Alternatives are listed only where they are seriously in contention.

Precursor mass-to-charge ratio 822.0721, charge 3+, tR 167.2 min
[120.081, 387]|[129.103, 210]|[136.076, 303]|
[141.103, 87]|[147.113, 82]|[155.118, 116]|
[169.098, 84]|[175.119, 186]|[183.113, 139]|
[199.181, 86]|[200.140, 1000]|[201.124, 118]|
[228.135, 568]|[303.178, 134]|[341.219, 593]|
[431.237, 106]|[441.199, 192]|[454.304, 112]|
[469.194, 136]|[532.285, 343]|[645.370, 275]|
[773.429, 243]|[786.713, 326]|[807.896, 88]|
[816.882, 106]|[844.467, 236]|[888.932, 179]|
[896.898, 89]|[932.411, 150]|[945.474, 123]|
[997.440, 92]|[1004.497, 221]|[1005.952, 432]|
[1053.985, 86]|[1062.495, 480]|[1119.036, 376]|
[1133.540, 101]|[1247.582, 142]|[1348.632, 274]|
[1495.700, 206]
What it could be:
1. NLLLFAC(cam)HFTNEC(cam)AQLTQGAR | 0.99
Molecular formula: C106H166N32O32S2; Precursor error: +6.4 ppm; Backbone bonds with an ion: 18 of 20; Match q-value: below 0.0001; Protein: Mitochondrial pyruvate carrier (101736572, A0A8R2QWF4); Organism: Bombyx mori; Residues whose order the peaks leave open: N1-L2, G19-A20
Explained peaks:
- imm F, 120.081
- y1, 175.119
- a2, 200.140
- b2, 228.135
- y3, 303.178
- b3, 341.219
- y4, 431.237
- b4, 454.304
- y5, 532.285
- y6, 645.370
- y7, 773.429
- y14^2, 816.882
- y8, 844.467
- y15^2, 896.898
- y16^2, 932.411
- y17-17^2, 997.440
- y9, 1004.497
- y17^2, 1005.952
- y18-17^2, 1053.985
- y18^2, 1062.495
- y19^2, 1119.036
- y10, 1133.540
- y11, 1247.582
- y12, 1348.632
- y13, 1495.700

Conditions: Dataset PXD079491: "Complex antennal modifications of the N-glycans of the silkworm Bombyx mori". Sample: Bombyx mori. Sample conditions: extract: HILIC glycopeptide enrichment, trypsin in-solution digest. Proteolytic enzyme: trypsin. Setup: Q Exactive HF, HCD.